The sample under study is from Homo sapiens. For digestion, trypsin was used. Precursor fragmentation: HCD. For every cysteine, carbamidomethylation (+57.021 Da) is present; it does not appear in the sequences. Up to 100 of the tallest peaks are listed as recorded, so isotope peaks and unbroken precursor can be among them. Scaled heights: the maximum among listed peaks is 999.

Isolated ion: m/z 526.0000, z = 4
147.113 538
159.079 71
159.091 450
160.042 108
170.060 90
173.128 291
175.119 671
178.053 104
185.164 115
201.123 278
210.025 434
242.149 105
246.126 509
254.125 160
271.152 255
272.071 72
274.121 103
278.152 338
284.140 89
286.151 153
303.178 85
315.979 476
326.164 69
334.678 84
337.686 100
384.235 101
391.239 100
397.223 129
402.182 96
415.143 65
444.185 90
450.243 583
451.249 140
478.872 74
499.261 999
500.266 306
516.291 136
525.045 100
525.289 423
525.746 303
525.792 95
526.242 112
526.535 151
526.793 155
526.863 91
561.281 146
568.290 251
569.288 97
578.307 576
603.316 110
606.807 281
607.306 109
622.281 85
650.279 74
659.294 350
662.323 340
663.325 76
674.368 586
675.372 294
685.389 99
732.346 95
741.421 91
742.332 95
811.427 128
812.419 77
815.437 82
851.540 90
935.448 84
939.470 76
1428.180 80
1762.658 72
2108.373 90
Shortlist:
  NRLDCTQ(deam)CLQHPWLMK, 0.95
PTMs: deamidation on Q7
Elemental formula: C89H141N27O26S3
Precursor mass error: +0.3 ppm
Intensity explained: 37%
Cleavages seen: 10 of 15
Taxon: Homo sapiens
Precursor neutral mass: 2099.971 Da
Interpreted peaks: 147.113 y1 | 278.152 y2 | 391.239 y3 | 674.368 y5 | 337.686 y5 2+ | 811.427 y6 | 606.807 y9 2+ | 271.152 b2 | 384.235 b3 | 499.261 b4 | 659.294 b5 | 254.125 b2-NH3 | 742.332 b6-H2O | 397.223 int. PWL | 402.182 int. CLQ | 159.091 imm W | 500.266 b4 iso1 | 607.306 y9 2+ iso1 | 675.372 y5 iso1